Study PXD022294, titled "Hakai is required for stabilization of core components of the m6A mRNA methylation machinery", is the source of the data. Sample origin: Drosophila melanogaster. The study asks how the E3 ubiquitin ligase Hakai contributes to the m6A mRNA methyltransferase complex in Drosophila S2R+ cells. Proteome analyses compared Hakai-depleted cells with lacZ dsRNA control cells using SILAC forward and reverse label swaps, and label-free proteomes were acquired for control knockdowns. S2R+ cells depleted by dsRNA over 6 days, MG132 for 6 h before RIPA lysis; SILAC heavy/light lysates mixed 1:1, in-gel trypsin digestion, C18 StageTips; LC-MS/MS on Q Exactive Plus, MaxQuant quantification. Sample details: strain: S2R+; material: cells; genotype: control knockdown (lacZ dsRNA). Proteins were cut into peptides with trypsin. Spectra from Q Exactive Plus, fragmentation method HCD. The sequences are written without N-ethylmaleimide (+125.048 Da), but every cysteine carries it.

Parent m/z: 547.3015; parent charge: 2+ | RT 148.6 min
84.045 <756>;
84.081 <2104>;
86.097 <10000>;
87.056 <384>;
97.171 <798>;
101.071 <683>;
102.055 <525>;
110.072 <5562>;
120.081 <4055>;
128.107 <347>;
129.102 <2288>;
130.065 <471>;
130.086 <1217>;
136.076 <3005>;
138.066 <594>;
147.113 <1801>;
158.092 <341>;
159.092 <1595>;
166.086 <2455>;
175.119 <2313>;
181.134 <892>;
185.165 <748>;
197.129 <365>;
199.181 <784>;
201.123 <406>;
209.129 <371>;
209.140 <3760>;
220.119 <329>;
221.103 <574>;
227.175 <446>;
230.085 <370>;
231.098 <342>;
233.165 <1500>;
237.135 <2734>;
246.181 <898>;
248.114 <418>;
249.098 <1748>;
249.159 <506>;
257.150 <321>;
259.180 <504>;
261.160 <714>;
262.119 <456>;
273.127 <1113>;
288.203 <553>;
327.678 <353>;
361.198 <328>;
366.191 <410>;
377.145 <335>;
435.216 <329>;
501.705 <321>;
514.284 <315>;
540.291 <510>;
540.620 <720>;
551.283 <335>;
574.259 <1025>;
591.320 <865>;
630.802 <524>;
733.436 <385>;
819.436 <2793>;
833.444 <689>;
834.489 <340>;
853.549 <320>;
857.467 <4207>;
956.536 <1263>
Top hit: HVFQFFLR (0.98)
Intensity explained: 49%
Bonds covered: 4 of 7
Protein: Anoctamin (subdued, A0A0B4JCY1)
Organism: Drosophila melanogaster
Residues the ladder does not order: F3-F6
Annotated peaks:
imm Q-NH3	84.05
imm L/I	86.10
imm Q	101.07
imm H	110.07
imm F	120.08
y1-NH3	158.09
y1	175.12
a2	209.14
internal-FL-CO	233.17
b2	237.14
internal-FL	261.16
y2	288.20
b3-H2O	366.19
y6	857.47
y7	956.54